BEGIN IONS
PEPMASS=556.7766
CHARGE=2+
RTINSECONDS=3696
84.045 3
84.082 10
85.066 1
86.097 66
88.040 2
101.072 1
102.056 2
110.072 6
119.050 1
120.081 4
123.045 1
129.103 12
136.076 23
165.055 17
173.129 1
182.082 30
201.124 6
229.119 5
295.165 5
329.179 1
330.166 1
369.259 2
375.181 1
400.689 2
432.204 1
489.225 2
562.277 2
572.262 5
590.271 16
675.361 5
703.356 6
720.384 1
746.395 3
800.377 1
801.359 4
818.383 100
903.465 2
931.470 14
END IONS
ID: RSMGGTLDLY
Chance of being right: 99%
Molecular formula: C47H77N13O16S; Theoretical neutral mass: 1111.5332 Da; Error: +4.9 ppm; Explained intensity: 81%; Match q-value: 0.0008; Taxon: Homo sapiens; Stretches of unproven order: R1-M3
Fragment ions: 86.097 immonium L/I, 88.040 immonium D, 136.076 immonium Y, 182.082 y1, 201.124 internal LD-CO, 229.119 internal LD, 295.165 y2, 330.166 internal TLD, 375.181 b3, 400.689 b8-H2O++, 432.204 b4, 489.225 b5, 562.277 a6, 572.262 b6-H2O, 590.271 b6, 675.361 a7, 703.356 b7, 800.377 b8-H2O, 801.359 b8-NH3, 818.383 b8, 931.470 b9

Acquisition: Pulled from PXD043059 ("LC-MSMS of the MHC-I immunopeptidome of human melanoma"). Organism of origin: Homo sapiens. Sample conditions: extract: MHC class I immunoprecipitated peptides. The workflow contained no protease digestion step. Mass spectrometer used: orbitrap.